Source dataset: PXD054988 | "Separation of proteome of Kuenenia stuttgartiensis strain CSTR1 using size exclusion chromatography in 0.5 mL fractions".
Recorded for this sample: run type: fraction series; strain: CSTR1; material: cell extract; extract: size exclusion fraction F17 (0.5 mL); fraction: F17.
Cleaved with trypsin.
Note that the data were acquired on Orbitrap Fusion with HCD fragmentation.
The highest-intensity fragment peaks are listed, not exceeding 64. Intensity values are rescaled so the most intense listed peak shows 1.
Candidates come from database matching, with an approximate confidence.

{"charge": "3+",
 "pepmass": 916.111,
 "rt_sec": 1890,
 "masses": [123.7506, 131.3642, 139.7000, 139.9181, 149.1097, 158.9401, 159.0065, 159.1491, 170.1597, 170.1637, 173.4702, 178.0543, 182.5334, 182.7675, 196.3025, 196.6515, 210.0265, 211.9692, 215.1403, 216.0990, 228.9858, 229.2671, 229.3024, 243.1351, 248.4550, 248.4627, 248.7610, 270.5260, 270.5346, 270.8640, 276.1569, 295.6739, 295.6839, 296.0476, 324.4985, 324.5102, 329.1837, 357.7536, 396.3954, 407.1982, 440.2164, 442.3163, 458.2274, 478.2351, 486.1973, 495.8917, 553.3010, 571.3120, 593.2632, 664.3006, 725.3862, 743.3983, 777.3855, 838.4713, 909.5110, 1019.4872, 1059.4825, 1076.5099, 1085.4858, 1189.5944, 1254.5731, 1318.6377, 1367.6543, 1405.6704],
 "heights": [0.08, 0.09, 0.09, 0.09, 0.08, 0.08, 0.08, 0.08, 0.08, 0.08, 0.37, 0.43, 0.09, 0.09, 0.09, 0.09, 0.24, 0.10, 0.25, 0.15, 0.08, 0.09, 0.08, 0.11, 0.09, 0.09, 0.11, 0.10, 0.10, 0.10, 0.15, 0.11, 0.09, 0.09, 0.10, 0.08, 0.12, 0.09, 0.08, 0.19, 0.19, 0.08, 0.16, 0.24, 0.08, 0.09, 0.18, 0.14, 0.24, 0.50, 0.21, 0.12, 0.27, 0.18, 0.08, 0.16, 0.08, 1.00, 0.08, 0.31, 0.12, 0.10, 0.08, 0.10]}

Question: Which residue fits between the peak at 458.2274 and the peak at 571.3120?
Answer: They sit 113.0846 apart, and that matches leucine or isoleucine (L/I) (residue mass 113.0841).

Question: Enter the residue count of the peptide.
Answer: The peptide has 26 residues.

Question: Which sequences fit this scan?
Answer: EISQIATIAANNDSEIGNQIADAMEK
Confidence: 99%
Other candidates: none found

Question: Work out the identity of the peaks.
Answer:
276.16  y2
407.20  y3
478.24  y4
593.26  y5
664.30  y6
777.39  y7
1019.49  y9
1076.51  y10
1189.59  y11
1318.64  y12
1405.67  y13
243.14  b2
458.23  b4
571.31  b5
743.40  b7
1059.48  y10-NH3
440.22  b4-H2O
553.30  b5-H2O
725.39  b7-H2O
838.47  b8-H2O
909.51  b9-H2O
215.14  a2
216.10  SQ internal
329.18  ISQ internal

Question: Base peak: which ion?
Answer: m/z 1076.5099 is y10: the last 10 residues (GNQIADAMEK), charge 1+.